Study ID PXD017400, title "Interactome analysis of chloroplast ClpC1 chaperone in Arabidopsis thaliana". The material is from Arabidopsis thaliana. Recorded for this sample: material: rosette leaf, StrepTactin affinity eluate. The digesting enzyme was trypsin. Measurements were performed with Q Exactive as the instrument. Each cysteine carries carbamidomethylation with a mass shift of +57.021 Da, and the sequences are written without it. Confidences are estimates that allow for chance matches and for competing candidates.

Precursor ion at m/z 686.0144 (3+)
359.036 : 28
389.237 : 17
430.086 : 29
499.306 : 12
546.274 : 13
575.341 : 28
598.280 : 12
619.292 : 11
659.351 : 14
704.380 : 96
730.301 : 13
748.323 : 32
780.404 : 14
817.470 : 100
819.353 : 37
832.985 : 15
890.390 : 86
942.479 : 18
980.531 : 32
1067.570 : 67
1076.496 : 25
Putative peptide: [-17.0265]-QYSEKEAAVSYLESVIEK (prob. 0.99)
Modifications: cyclisation to pyroglutamate on the N-terminus
Formula: C92H142N20O33
Calculated mass: 2055.0048 Da
Intensity explained: 76%
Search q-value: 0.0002
Observed mass: 2055.021 Da
Peak assignments:
359.036 : 28 "?"
389.237 : 17 "y3"
430.086 : 29 "?"
499.306 : 12 "?"
546.274 : 13 "?"
575.341 : 28 "y5"
598.280 : 12 "?"
619.292 : 11 "?"
659.351 : 14 "?"
704.380 : 96 "y6"
730.301 : 13 "b6-H2O"
748.323 : 32 "b6"
780.404 : 14 "?"
817.470 : 100 "y7"
819.353 : 37 "b7"
832.985 : 15 "?"
890.390 : 86 "b8"
942.479 : 18 "?"
980.531 : 32 "y8"
1067.570 : 67 "y9"
1076.496 : 25 "b10"